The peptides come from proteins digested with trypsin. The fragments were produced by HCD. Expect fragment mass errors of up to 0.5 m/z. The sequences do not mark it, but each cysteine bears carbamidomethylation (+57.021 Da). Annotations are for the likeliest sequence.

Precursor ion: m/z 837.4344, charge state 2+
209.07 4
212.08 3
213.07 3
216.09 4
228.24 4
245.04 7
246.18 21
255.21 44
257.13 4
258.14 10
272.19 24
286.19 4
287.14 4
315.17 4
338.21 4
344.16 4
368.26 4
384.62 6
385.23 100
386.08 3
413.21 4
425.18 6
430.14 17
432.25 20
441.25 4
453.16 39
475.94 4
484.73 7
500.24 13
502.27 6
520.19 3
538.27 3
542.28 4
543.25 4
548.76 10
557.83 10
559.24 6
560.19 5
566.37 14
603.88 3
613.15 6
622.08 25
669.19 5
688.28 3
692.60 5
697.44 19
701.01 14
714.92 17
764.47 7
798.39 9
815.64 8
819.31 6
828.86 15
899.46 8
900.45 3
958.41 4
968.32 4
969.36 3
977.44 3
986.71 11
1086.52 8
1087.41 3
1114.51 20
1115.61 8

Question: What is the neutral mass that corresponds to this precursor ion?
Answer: That works out to 1672.854 Da: (m/z − 1.00728) × 2.

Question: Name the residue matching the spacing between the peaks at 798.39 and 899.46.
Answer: Difference 101.07, in line with threonine (T) (residue mass 101.05).

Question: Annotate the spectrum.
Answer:
- y2+, 246.18
- b11+, 1114.51
- y3+, 432.25
- b7+, 697.44
- b4+, 430.14
- b13++, 714.92
- b6-H2O+, 566.37
- y12++, 701.01
- b11++, 557.83
- b8+, 798.39
- b9+, 899.46
- a11+, 1086.52
- b11+ M+1, 1115.61
- y4-H2O+, 542.28
- b4-NH3+, 413.21
- y2-H2O+, 228.24
- y5+, 688.28
- y8+, 977.44
- b9+ M+1, 900.45

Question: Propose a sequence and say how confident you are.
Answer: TGDRPGITTSQQWVK
P(correct): 99%
Alternatives: none

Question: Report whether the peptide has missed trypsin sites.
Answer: Count: 0.